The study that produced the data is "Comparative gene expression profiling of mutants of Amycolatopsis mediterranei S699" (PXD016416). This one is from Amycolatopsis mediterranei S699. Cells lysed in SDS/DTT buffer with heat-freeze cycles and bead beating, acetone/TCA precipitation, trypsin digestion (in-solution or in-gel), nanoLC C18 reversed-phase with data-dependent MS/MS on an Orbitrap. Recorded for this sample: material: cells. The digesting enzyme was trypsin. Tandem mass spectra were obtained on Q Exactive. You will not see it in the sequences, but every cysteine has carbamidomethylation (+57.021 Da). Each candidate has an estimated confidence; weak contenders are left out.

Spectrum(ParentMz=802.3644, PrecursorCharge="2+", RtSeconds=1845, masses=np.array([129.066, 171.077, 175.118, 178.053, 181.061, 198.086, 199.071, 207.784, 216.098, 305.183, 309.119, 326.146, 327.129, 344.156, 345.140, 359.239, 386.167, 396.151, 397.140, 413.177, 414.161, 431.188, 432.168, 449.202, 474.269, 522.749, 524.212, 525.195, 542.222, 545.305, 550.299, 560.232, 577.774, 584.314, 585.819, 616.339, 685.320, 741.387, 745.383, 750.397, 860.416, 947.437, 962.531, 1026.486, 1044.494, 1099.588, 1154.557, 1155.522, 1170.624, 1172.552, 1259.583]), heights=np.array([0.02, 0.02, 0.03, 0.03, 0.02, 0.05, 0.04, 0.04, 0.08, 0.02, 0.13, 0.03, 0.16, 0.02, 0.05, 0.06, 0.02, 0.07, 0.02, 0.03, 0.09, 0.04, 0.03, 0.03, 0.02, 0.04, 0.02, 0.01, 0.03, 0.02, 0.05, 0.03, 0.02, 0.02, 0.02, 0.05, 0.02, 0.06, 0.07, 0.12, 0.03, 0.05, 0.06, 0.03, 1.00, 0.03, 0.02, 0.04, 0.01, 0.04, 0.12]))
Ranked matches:
1. ESQSQPSDEAADALR: very strong, 99%
Elemental formula: C63H102N20O29; Precursor mass error: +1.3 ppm; Share of listed intensity explained: 73%; Backbone bonds with an ion: 11 of 14; Organism: Amycolatopsis mediterranei
Identified fragments:
- y1, 175.118
- SQ-H2O internal, 198.086
- b2-H2O, 199.071
- SQ internal, 216.098
- QSQ-H2O internal, 326.146
- b3-H2O, 327.129
- QSQ internal, 344.156
- b3, 345.140
- y3, 359.239
- b4-H2O, 414.161
- SQSQ internal, 431.188
- b4, 432.168
- y4, 474.269
- y10^2, 522.749
- b5-H2O, 542.222
- y5, 545.305
- b5, 560.232
- y11-H2O^2, 577.774
- y6, 616.339
- y13-H2O^2, 685.320
- y7, 745.383
- y8, 860.416
- y9, 947.437
- y10-H2O, 1026.486
- y10, 1044.494
- y11-NH3, 1155.522
- y11, 1172.552
- y12, 1259.583